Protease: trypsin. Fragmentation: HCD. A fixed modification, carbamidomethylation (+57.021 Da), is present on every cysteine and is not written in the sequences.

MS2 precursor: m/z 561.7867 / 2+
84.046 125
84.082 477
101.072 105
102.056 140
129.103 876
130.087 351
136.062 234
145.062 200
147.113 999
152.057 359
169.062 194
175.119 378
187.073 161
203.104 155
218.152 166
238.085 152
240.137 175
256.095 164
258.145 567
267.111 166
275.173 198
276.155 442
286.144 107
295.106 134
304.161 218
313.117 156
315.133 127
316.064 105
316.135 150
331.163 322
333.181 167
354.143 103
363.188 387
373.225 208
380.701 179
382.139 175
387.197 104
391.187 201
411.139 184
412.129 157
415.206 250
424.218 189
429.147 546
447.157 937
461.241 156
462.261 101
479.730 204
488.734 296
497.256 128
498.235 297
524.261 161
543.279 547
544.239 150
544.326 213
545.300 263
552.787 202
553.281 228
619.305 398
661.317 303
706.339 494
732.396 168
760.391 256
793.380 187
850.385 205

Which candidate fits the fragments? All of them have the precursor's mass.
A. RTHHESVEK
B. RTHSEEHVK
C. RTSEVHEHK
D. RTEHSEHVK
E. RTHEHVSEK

Pick E, RTHEHVSEK. b and y ion matches: 7 for A, 2 for B, 2 for C, 4 for D and 11 for E.

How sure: 0.98
Ion assignments:
* 147.113 = y1
* 276.155 = y2
* 363.188 = y3
* 462.261 = y4
* 524.261 = b4
* 661.317 = b5
* 331.163 = b5^2
* 760.391 = b6
* 380.701 = b6^2
* 424.218 = b7^2
* 488.734 = b8^2
* 129.103 = y1-H2O
* 130.087 = y1-NH3
* 258.145 = y2-H2O
* 415.206 = b7-H2O^2
* 479.730 = b8-H2O^2
* 732.396 = a6
* 552.787 = parent-H2O^2
* 553.281 = parent-NH3^2
* 84.046 = Imm-E-H2O
* 84.082 = Imm-K-NH3
* 102.056 = Imm-E